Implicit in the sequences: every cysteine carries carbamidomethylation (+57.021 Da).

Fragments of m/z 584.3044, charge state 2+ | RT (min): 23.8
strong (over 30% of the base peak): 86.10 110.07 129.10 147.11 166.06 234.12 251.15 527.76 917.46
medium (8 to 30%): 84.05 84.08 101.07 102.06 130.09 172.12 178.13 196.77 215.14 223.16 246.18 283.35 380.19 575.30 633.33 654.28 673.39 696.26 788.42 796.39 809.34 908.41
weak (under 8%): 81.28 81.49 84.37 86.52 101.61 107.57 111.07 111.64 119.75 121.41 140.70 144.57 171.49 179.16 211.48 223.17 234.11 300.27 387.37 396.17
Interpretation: LHEDGEQLVK, probability 99%
PTMs: none
Error: +0.9 ppm
Protein's organism: Dicentrarchus labrax
Residues the ladder does not order: G5-Q7
Fragment assignments:
b2	251.15
y9(2+)	527.76
Imm-L/I	86.10
Imm-H	110.07
y1	147.11
y8	917.46
y1-H2O	129.10
a2	223.16
b7	809.34
Imm-K-NH3	84.08
y1-NH3	130.09
y2	246.18
b3	380.19
Imm-Q	101.07
y7	788.42
Imm-E-H2O	84.05
y6	673.39
Imm-E	102.06
parent-H2O(2+)	575.30
b7-H2O(2+)	396.17

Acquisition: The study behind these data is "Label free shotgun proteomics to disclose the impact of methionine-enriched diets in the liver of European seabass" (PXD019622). The sample under study is from Dicentrarchus labrax. Sample conditions: material: liver; time: 85 days of feeding. The digesting enzyme was trypsin. These spectra were measured on Q Exactive.